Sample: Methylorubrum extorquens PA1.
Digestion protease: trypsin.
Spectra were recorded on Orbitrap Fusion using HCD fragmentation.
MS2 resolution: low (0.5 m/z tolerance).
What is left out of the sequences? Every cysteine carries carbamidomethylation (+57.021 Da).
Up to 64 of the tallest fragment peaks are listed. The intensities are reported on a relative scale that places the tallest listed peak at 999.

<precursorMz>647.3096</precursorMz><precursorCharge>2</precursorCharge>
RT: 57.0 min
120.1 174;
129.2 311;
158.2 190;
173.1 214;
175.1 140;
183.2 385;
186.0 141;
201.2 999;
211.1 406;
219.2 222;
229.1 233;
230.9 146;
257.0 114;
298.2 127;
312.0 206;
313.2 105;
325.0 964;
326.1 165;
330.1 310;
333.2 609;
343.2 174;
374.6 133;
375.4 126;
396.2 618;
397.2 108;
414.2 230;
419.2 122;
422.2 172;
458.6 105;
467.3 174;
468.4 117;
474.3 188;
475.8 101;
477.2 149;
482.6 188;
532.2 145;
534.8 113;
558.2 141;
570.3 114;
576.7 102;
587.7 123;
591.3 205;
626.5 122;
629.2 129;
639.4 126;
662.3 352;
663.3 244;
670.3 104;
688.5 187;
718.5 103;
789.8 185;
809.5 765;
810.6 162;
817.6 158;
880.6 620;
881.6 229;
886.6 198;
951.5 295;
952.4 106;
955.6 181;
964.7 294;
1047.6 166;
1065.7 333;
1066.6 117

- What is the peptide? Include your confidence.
  EVNAAFAEEWK
Probability correct: 99%

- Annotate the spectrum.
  {"a2": 201.2, "y6": 809.5, "y7": 880.6, "b4-H2O": 396.2, "y2": 333.2, "b2-H2O": 211.1, "y5": 662.3, "y9": 1065.7, "y8": 951.5, "b2": 229.1, "b4": 414.2, "y7+i": 881.6, "y4": 591.3, "imm F": 120.1, "b3": 343.2, "b5-H2O or y8-H2O²⁺": 467.3, "y6+i": 810.6, "y9+i": 1066.6, "y8+i": 952.4}

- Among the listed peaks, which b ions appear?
  b2, b3 and b4.

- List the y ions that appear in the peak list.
  y2, y4, y5, y6, y7, y8 and y9.

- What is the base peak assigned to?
  It is a2 at m/z 201.2: the first 2 residues (EV), charge 1+, minus CO.